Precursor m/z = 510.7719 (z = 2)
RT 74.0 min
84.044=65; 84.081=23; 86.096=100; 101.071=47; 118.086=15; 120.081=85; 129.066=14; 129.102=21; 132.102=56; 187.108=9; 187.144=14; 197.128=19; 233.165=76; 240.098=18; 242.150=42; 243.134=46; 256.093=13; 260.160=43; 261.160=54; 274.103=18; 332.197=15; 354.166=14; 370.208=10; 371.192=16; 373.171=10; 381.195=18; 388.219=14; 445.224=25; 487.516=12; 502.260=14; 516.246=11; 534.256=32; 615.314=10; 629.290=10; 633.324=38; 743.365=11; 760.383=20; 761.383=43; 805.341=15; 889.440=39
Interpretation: FLASDVQQL
ID confidence: 0.99
Elemental formula: C46H73N11O15; Theoretical neutral mass: 1019.5288 Da; Intensity explained: 80%; Backbone bonds with an ion: 6 of 8; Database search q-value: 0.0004; Species: Homo sapiens; Neutral mass: 1019.529 Da; Order taken from the database: F1-L2, S4-D5
Fragment matches:
| m/z | ion |
|---|---|
| 132.102 | y1 |
| 260.160 | y2 |
| 388.219 | y3 |
| 760.383 | y7 |
| 261.160 | b2 |
| 332.197 | b3 |
| 534.256 | b5 |
| 633.324 | b6 |
| 761.383 | b7 |
| 889.440 | b8 |
| 242.150 | y2-H2O |
| 243.134 | y2-NH3 |
| 370.208 | y3-H2O |
| 371.192 | y3-NH3 |
| 516.246 | b5-H2O |
| 615.314 | b6-H2O |
| 743.365 | b7-H2O |
| 233.165 | a2 |
| 502.260 | precursor-NH3^2 |
| 256.093 | int(ASD-H2O) |
| 274.103 | int(ASD) |
| 373.171 | int(ASDV) |
| 84.044 | imm Q-NH3 |
| 86.096 | imm L/I |
| 101.071 | imm Q |
| 120.081 | imm F |

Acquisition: The sample analysed here came from Homo sapiens. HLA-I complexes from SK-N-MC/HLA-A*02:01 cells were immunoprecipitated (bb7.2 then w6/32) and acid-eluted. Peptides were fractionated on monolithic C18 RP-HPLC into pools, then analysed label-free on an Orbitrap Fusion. Recorded for this sample: run type: fraction series; strain: SK-N-MC expressing HLA-A*02:01; material: cells; health: Ewing sarcoma; treatment: interferon gamma; dose: 100 IU/mL; time: 24 h; extract: HLA class I peptides (bb7.2 immunoprecipitation); fraction: 10. The peptides were analyzed without enzymatic digestion. Spectra were recorded on Orbitrap Fusion using HCD fragmentation.